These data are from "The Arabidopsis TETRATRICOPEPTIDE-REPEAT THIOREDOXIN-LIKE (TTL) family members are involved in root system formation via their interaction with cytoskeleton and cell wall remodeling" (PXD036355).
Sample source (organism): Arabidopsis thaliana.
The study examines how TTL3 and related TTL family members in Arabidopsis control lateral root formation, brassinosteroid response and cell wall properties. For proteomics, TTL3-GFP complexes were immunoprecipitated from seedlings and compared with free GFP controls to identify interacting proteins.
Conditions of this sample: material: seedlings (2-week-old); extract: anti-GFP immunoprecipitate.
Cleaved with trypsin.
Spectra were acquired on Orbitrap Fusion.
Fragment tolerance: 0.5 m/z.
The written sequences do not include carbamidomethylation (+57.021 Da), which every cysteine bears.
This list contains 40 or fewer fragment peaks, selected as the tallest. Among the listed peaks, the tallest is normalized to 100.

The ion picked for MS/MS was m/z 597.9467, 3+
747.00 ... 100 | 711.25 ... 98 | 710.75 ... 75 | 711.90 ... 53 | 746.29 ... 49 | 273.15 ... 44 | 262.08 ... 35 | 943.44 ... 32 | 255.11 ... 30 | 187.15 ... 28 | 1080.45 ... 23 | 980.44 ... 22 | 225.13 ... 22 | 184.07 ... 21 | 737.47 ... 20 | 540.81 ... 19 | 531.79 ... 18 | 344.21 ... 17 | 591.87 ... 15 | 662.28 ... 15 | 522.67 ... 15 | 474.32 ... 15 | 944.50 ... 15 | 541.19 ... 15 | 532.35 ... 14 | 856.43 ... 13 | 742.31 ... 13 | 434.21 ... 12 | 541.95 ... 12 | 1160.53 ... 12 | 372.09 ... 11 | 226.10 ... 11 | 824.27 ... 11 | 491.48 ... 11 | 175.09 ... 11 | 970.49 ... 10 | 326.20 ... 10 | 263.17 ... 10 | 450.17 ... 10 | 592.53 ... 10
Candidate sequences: {"GSGVAPGSVHSSSTGFDSR": "firm, 99%"}
Modifications: none; Theoretical neutral mass: 1790.8184 Da; Precursor mass error: -0.0 ppm; Backbone bonds with an ion: 9 of 18; Species: Arabidopsis thaliana
Peak annotations: 175.09 -> y1, 184.07 -> b3-H2O, 262.08 -> y2, 273.15 -> a4, 344.21 -> a5, 372.09 -> b5, 474.32 -> y14^3+, 531.79 -> y10-H2O^2+, 540.81 -> y10^2+, 591.87 -> parent-H2O^3+, 662.28 -> y13^2+, 711.25 -> y14^2+, 737.47 -> y15-H2O^2+, 746.29 -> y15^2+, 824.27 -> y17^2+, 856.43 -> y8, 943.44 -> y9, 944.50 -> y9 13C, 1080.45 -> y10